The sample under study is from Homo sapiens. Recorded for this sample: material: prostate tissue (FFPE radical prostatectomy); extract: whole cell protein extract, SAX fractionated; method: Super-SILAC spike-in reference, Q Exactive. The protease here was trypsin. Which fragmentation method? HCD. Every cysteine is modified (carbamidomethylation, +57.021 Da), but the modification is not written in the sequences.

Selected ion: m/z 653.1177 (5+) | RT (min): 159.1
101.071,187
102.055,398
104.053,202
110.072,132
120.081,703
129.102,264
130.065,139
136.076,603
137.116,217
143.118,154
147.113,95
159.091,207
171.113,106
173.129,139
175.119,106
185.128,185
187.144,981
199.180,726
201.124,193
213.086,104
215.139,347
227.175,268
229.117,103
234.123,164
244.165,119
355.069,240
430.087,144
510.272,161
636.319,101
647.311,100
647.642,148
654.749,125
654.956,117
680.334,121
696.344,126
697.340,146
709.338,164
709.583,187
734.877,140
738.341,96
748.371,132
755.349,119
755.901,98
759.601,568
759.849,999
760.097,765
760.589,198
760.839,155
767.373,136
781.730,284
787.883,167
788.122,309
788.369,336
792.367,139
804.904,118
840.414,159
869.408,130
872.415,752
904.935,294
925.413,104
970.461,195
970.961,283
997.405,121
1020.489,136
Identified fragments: 175.119 [y1 +R] | 510.272 [y4 +FTS] | 696.344 [y5 +W] | 767.373 [y6 +A] | 804.904 [y13++] | 869.408 [y14++ +E] | 904.935 [y15++ +A] | 970.461 [y16++ +M] | 647.311 [y16+++] | 680.334 [y17+++ +V] | 227.175 [b2 +IL] | 199.180 [a2] | 101.071 [immonium Q] | 102.055 [immonium E] | 104.053 [immonium M] | 120.081 [immonium F] | 136.076 [immonium Y] | 159.091 [immonium W] | 647.642 [y16+++ iso1] | 970.961 [y16++ iso1]
First choice: ILSDMRSQYEVMAEQNRKDAEAWFTSR
Assignment confidence: 90%
Mods: none; Formula: C139H217N41O46S2; Calculated mass: 3260.5343 Da; Precursor mass error: +5.5 ppm; Bonds covered: 10 of 26; Measured neutral mass: 3260.552 Da